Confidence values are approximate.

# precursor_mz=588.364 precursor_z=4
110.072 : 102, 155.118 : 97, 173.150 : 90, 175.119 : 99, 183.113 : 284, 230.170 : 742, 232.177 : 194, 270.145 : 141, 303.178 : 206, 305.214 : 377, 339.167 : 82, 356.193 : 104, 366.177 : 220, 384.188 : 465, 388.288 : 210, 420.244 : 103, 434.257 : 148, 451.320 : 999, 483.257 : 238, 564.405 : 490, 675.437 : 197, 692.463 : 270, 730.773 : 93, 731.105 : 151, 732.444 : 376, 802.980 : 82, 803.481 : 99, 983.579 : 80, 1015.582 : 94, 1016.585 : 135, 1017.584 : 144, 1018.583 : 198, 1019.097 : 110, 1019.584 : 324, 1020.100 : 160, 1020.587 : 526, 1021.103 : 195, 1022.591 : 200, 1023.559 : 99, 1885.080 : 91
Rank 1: (tmtpro)-EK(tmtpro)LEETEK(tmtpro)K(tmtpro) (confidence 0.90)
Modifications: a TMTpro tag on the N-terminus, a TMTpro tag on K2, a TMTpro tag on K8 and a TMTpro tag on K9
Theoretical neutral mass: 2349.4262 Da
Share of listed intensity explained: 17%
Bond coverage: 2 of 8
Neutral mass: 2349.427 Da
Residues the ladder does not order: K2-K8
Annotated peaks: 451.320 y1; 434.257 b1; 305.214 tag ion

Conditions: The sample was sourced from Arabidopsis thaliana. The digest was prepared with trypsin. Setup: Q Exactive HF, HCD.